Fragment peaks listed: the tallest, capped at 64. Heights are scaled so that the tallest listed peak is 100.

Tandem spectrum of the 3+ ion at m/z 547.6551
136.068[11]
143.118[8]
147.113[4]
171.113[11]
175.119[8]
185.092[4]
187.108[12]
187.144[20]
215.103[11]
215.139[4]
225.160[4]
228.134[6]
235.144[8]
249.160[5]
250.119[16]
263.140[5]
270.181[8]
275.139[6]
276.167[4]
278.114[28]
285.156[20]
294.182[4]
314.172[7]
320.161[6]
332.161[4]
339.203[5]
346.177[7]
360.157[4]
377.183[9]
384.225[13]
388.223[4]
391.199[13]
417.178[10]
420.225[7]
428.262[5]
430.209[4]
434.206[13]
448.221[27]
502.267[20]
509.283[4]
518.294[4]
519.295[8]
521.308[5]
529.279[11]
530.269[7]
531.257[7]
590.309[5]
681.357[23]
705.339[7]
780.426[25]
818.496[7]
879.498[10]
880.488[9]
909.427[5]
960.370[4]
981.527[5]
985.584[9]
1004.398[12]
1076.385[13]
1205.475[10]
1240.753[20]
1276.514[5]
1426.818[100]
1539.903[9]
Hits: {"TLGEVRPTVFLGVPR": "probable, 90%"}
Monoisotopic mass: 1639.9410 Da; Error: +1.5 ppm; Matched intensity: 26%; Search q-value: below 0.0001; Source protein: long-chain-fatty-acid--CoA ligase (g.38117, A0A1B6EK83); Position in protein: 392-406; Stretches of unproven order: G3-E4, V5-R6, P7-L11, G12-P14
Marked peaks:
  1426.818 y13
  187.144 a2
  1240.753 y11
  1539.903 y14
  985.584 y9
  175.119 y1
  270.181 internal-LGV
  428.262 y4
  215.139 b2

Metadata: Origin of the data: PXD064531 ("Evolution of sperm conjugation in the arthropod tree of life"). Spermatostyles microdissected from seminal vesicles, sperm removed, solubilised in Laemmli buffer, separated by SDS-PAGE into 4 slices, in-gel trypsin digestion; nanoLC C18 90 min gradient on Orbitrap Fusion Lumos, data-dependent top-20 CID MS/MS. Protein digestion was performed with trypsin. Instrument | Orbitrap Fusion Lumos.